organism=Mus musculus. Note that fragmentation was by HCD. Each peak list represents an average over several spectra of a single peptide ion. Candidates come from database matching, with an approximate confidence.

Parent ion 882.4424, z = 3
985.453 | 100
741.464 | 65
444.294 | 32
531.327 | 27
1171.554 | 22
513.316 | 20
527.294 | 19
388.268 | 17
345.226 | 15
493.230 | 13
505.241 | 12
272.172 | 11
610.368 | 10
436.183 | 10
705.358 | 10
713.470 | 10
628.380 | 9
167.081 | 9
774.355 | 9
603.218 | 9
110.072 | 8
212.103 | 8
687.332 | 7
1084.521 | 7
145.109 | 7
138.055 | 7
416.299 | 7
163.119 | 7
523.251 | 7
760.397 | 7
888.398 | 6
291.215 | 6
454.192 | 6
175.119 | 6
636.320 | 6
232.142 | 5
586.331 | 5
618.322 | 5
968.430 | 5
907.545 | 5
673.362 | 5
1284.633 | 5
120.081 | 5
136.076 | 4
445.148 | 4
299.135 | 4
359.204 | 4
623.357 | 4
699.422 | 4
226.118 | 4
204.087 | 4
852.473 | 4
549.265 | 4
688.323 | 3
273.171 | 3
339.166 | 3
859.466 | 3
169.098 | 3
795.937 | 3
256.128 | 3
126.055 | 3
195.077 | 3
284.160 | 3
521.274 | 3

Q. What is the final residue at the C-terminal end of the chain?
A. Arginine [R].

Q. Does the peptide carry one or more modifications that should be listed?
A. Yes, it carries an iTRAQ 4-plex tag on the N-terminus, phosphorylation on S8 and carbamidomethylation on C19.

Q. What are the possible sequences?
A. (itraq4)-SLVSPIPS(ph)PTGTISVPNSC(cam)PASPR
How sure: highly likely
Competing matches: none

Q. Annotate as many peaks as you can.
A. 175.12 is y1, 272.17 is y2, 359.20 is y3, 527.29 is y5, 687.33 is y6, 774.36 is y7, 888.40 is y8, 985.45 is y9, 493.23 is y9²⁺, 1084.52 is y10, 1171.55 is y11, 1284.63 is y12, 232.14 is b1, 345.23 is b2, 444.29 is b3, 531.33 is b4, 628.38 is b5, 741.46 is b6, 968.43 is y9-NH3, 513.32 is b4-H2O, 610.37 is b5-H2O, 907.55 is b8-H3PO4, 416.30 is a3, 713.47 is a6, 169.10 is int. PA, 212.10 is int. PN, 256.13 is int. PTG, 284.16 is int. VSP, 299.14 is int. PNS, 145.11 is tag ion, 273.17 is y2+i, 688.32 is y6+i

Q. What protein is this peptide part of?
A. Forkhead box protein K1 (Foxk1, P42128), residues 222 to 245.